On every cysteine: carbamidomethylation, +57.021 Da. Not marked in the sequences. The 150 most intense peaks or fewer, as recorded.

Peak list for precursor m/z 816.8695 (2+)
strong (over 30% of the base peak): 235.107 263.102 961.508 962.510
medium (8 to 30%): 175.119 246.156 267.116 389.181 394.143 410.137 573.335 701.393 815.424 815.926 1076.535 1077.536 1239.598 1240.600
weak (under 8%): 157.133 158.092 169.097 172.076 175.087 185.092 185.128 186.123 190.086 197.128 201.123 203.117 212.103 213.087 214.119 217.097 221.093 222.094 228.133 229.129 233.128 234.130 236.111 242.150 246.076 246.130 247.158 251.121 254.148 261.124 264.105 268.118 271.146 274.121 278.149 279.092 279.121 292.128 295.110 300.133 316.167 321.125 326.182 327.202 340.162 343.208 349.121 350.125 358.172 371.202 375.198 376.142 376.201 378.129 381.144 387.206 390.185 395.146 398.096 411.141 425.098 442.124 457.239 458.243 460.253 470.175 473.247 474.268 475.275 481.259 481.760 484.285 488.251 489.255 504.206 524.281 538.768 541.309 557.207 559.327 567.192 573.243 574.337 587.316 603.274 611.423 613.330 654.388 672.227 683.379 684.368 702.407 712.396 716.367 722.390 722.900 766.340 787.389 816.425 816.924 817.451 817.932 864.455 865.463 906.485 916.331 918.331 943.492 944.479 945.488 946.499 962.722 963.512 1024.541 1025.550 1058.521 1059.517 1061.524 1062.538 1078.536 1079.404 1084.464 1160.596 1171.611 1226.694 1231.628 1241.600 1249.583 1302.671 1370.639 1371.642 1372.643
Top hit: DFMYDPYQVVEAR
ID confidence: high, 99%
Could also be: none found
Calculated mass: 1631.7290 Da
Bonds covered: 11 of 12
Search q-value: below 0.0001
Protein: Indole-3-glycerol phosphate synthase (trpC, Q5LRH7)
Location: 122-134
Peak annotations:
ion	m/z
y1	175.119
y2	246.156
y3	375.198
y4	474.268
y5	573.335
y6	701.393
y7	864.455
y8	961.508
y8^2	481.259
y9	1076.535
y9^2	538.768
y10	1239.598
y11	1370.639
b2	263.102
b3	394.143
b4	557.207
b5	672.227
y1-17	158.092
y2-17	229.129
y3-17	358.172
y4-17	457.239
y6-18	683.379
y6-17	684.368
y8-18	943.492
y8-17	944.479
y9-18	1058.521
y9-17	1059.517
a2	235.107
DP-28 internal	185.092
DP internal	213.087
QV internal	228.133
PY-28 internal	233.128
PY internal	261.124
MY-28 internal	267.116
YQ internal	292.128
MY internal	295.110
QVV internal	327.202
PYQ internal	389.181
MYD internal	410.137
PYQV internal	488.251
DPYQ internal	504.206
PYQVV internal	587.316
PY-28 internal+i	234.130
a2+i	236.111
y2+i	247.158
b2+i	264.105
MY-28 internal+i	268.118
y3+i	376.201
PYQ internal+i	390.185
b3+i	395.146
MYD internal+i	411.141
y4+i	475.275
y8^2+i	481.760
PYQV internal+i	489.255
y5+i	574.337
y7+i	865.463
y8-17+i	945.488
y8+i	962.510
y8+2i	963.512
y9+i	1077.536
y9+2i	1078.536
y10+i	1240.600
y10+2i	1241.600
y11+i	1371.642
y11+2i	1372.643

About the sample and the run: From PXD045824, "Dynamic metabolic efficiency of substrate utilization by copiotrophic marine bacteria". Organisms in this study: Alteromonas macleodii and Ruegeria pomeroyi DSS-3. Recorded for this sample: strain: DSS-3; material: cells; medium: acetate. Protease used: trypsin. Mass spectrometer: Orbitrap Fusion.